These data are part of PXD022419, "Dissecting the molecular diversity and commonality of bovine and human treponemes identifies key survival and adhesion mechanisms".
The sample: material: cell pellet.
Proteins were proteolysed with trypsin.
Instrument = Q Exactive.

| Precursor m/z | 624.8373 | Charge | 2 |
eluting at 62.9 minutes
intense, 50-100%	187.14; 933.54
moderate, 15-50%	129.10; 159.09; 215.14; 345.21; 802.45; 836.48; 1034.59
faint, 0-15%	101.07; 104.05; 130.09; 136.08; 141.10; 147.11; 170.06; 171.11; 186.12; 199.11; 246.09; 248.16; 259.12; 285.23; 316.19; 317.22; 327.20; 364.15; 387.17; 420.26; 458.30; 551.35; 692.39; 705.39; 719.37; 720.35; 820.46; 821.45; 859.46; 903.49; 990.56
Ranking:
1. GALWEAYLPTK [99%]
Formula: C60H89N13O16 | Calculated monoisotopic mass: 1247.6550 Da | Mass error: +4.0 ppm | Matched intensity: 30% | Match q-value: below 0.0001 | Protein match: Mannosylglycerate hydrolase MGH1-like glycoside hydrolase domain-containing protein (FUT82_09345, A0A0B7GWX5) | Observed mass: 1247.660 Da
Peaks accounted for: 147.11 y1; 248.16 y2; 345.21 y3; 458.30 y4; 692.39 y6; 821.45 y7; 129.10 y1-H2O; 130.09 y1-NH3; 327.20 y3-H2O; 101.07 a2; 364.15 internal-EAY; 387.17 internal-WEA; 136.08 Y immonium; 159.09 W immonium